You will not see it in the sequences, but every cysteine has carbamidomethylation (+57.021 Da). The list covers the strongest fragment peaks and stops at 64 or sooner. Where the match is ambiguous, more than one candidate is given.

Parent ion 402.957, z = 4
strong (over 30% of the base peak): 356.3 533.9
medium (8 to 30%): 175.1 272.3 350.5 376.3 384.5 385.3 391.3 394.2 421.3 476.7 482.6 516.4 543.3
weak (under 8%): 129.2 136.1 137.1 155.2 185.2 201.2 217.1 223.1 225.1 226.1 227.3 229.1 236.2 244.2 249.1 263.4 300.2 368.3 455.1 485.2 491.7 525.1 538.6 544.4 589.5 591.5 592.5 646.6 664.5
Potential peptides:
1) YK(+8)QDPQSYK(+8)DNAK(+8) - confident, 99%
Modified residues: a heavy SILAC label on K2, a heavy SILAC label on K9 and a heavy SILAC label on K13; Calculated mass: 1607.8006 Da; Share of listed intensity explained: 55%; Measured neutral mass: 1607.799 Da
Identified fragments:
- 155.2: y1+
- 455.1: y4+
- 421.3: y7++
- 485.2: y8++
- 533.9: y9++
- 356.3: y9+++
- 300.2: b2+
- 543.3: b4+
- 137.1: y1-H2O+
- 272.3: a2+ or b4++
- 544.4: b4+ isotope

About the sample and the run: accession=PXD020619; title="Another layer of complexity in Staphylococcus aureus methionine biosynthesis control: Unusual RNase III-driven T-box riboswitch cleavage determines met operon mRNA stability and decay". The sample analysed here came from Staphylococcus aureus subsp. aureus str. Newman. Experimental condition: strain: Newman; material: cells; medium: chemically defined medium without methionine; treatment: methionine addition after methionine deprivation; dose: 10 mM methionine. Protein cleavage by trypsin. Fragment m/z values are accurate only to about 0.5.